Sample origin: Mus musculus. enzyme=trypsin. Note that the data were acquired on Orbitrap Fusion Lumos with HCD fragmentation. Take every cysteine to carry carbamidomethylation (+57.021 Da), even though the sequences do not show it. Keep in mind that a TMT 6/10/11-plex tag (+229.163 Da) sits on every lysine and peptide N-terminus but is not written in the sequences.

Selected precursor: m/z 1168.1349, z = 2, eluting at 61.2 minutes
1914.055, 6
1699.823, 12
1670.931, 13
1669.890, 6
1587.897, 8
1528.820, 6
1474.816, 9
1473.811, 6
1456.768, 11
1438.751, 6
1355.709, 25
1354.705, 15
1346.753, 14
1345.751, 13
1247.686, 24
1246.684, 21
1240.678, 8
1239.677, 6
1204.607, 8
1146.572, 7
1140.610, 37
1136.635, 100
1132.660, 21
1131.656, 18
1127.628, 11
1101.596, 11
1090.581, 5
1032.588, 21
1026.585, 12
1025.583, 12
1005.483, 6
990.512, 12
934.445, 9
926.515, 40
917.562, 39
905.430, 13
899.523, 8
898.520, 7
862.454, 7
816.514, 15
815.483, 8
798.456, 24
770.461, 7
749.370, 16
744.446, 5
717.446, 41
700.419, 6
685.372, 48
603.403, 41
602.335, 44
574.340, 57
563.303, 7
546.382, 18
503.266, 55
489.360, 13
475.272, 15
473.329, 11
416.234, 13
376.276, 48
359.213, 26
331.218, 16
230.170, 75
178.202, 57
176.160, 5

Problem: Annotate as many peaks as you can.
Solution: 376.28 (y_1 +K) | 489.36 (y_2 +L) | 546.38 (y_3 +G) | 603.40 (y_4 +G) | 717.45 (y_5 +N) | 816.51 (y_6 +V) | 917.56 (y_7 +T) | 1032.59 (y_8 +D) | 1131.66 (y_9 +V) | 1246.68 (y_10 +D) | 1345.75 (y_11 +V) | 1473.81 (y_12 +Q) | 359.21 (b_1 +E) | 416.23 (b_2 +G) | 503.27 (b_3 +S) | 602.34 (b_4 +V) | 749.37 (b_5 +M(ox)) | 862.45 (b_6 +L) | 990.51 (b_7 +Q) | 1204.61 (b_9 +VD) | 700.42 (y_5-17) | 685.37 (b_5-64) | 798.46 (b_6-64) | 926.52 (b_7-64) | 1025.58 (b_8-64) | 1140.61 (b_9-64) | 1239.68 (b_10-64) | 1354.71 (b_11-64) | 331.22 (a_1) | 475.27 (a_3) | 574.34 (a_4) | 230.17 (whole tag) | 1026.59 (b_8-64 isotope) | 1132.66 (y_9 isotope) | 1240.68 (b_10-64 isotope) | 1247.69 (y_10 isotope) | 1346.75 (y_11 isotope) | 1355.71 (b_11-64 isotope) | 1474.82 (y_12 isotope)

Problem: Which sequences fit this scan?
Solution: EGSVM(ox)LQVDVDTVNGGLK
Confidence: 99%

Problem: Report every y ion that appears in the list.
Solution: y1, y2, y3, y4, y5, y6, y7, y8, y9, y10, y11 and y12.